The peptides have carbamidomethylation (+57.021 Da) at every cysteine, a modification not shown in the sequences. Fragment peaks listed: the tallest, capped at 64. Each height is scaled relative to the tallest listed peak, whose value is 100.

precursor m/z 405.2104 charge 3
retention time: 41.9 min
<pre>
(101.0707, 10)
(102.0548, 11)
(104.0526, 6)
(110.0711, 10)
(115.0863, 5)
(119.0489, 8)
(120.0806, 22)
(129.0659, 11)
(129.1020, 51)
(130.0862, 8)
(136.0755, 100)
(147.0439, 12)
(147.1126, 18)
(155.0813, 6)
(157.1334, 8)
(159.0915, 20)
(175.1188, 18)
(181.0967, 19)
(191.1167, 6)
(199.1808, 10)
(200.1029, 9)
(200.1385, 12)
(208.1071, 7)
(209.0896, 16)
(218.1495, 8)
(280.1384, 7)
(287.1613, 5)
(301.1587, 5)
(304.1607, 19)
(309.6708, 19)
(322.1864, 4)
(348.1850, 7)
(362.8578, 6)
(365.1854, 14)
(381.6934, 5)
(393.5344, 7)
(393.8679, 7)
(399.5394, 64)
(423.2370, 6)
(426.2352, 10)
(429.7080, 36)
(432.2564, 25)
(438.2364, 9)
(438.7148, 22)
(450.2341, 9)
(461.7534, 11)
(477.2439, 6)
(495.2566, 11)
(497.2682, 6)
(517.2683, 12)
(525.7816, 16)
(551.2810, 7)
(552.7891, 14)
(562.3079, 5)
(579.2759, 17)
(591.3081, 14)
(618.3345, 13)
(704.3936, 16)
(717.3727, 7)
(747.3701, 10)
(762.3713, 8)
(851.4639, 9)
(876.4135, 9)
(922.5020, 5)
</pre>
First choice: YGAAFIDKNSK
Conf.: 99%
Modified residues: none | Calculated monoisotopic mass: 1212.6139 Da | Precursor mass error: -3.7 ppm | Backbone bonds with an ion: 8 of 10 | Residues the ladder does not order: D7-K8, N9-S10
Labelled peaks:
147.11	y1
348.19	y3
591.31	y5
704.39	y6
851.46	y7
426.24	y7^2
922.50	y8
461.75	y8^2
497.27	y9^2
525.78	y10^2
129.10	y1-H2O
130.09	y1-NH3
517.27	y10-NH3^2
399.54	precursor-NH3^3
200.10	internal GAA
120.08	F immonium
136.08	Y immonium

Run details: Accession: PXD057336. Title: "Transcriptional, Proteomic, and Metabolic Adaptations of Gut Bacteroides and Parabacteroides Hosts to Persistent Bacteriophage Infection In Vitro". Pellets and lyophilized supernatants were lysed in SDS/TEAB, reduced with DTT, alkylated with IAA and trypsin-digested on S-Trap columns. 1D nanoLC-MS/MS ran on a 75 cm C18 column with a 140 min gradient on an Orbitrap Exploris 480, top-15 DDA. The sample was digested using trypsin. How were the spectra acquired? On Orbitrap Exploris 480, using HCD.